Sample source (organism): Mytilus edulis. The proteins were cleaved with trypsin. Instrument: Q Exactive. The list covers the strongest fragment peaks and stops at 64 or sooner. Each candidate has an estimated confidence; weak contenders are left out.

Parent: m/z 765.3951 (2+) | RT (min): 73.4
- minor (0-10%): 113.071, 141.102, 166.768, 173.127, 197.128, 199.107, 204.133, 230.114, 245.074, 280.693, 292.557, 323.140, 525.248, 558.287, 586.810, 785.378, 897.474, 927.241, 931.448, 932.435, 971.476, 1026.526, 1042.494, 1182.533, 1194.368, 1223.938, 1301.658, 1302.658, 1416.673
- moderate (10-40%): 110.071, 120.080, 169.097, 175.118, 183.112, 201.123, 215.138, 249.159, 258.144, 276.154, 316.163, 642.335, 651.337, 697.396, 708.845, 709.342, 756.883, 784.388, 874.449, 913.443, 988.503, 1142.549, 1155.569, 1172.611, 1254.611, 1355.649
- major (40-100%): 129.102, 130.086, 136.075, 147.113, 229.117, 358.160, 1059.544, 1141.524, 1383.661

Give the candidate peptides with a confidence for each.
1) LDELANAREELEK	high, 99%

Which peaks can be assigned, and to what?
* 129.10 = y1-H2O
* 130.09 = y1-NH3
* 147.11 = y1
* 201.12 = a2
* 229.12 = b2
* 245.07 = int DE
* 258.14 = y2-H2O
* 276.15 = y2
* 358.16 = b3
* 586.81 = y10++
* 642.34 = y11-H2O++
* 651.34 = y11++
* 708.85 = y12++
* 709.34 = b7-H2O
* 756.88 = precursor-NH3++
* 874.45 = y7
* 971.48 = y8-NH3
* 988.50 = y8
* 1042.49 = y9-NH3
* 1059.54 = y9
* 1141.52 = b10
* 1155.57 = y10-NH3
* 1172.61 = y10
* 1254.61 = b11
* 1301.66 = y11
* 1302.66 = y11 isotope
* 1383.66 = b12
* 1416.67 = y12

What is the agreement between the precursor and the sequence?
Error in ppm: +1.5 (calculated m/z 765.3939).

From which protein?
SPTA (MEDL_68691, A0A8S3VPY6), residues 1389 to 1401.